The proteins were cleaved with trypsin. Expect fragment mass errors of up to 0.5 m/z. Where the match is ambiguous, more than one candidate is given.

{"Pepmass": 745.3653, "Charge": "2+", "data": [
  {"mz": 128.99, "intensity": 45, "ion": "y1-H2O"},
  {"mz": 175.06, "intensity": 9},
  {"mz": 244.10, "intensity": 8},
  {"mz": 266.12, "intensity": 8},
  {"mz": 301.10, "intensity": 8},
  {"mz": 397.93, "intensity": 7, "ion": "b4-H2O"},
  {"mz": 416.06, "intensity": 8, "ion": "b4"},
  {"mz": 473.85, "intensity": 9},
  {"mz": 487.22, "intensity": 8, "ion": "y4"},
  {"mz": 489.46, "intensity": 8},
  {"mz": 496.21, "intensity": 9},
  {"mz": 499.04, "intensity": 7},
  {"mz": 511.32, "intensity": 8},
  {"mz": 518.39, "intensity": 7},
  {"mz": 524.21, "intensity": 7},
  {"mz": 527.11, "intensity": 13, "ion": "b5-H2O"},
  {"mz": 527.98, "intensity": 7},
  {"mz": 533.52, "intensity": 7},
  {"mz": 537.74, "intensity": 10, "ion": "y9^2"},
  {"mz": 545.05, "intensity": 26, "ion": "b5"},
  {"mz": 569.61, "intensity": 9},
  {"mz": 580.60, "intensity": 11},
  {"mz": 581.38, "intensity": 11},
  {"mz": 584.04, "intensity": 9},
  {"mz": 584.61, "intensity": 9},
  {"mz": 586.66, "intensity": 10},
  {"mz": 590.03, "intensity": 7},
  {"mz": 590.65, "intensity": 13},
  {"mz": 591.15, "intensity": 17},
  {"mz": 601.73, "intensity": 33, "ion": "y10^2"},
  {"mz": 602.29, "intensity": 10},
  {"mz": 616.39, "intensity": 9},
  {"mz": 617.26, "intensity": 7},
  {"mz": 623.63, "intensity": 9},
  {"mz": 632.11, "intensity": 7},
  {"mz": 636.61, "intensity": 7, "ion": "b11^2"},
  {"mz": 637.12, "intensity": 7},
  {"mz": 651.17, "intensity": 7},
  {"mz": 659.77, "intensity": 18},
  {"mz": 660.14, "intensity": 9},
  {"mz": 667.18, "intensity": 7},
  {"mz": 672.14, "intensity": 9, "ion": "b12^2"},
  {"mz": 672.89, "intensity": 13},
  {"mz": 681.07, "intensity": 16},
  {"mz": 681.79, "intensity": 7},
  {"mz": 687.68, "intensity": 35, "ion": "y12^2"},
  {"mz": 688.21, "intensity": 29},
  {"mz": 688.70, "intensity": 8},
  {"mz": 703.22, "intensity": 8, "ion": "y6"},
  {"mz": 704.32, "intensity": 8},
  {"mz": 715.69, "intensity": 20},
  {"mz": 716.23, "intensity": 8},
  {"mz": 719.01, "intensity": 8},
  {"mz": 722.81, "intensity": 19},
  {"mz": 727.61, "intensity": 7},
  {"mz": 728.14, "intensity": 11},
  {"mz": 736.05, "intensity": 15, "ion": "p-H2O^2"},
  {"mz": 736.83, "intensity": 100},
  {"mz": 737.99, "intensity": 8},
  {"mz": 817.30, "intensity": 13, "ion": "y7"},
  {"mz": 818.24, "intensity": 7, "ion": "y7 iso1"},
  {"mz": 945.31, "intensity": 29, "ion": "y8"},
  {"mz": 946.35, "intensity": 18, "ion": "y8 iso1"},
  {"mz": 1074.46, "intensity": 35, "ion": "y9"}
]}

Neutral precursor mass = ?
1488.716 Da, the result of (m/z minus 1.00728) times 2.

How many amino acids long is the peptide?
13 amino acid residues.

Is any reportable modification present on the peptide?
No, none to report.

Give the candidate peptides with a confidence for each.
{"DGDKEQNSELRAK": "99%"}

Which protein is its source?
Periplakin (PPL, O60437), residues 185 to 197.

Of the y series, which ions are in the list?
y4, y6, y7, y8, y9, y10 and y12.

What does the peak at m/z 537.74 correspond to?
m/z 537.74: y9^2, the last 9 residues (EQNSELRAK), charge 2+.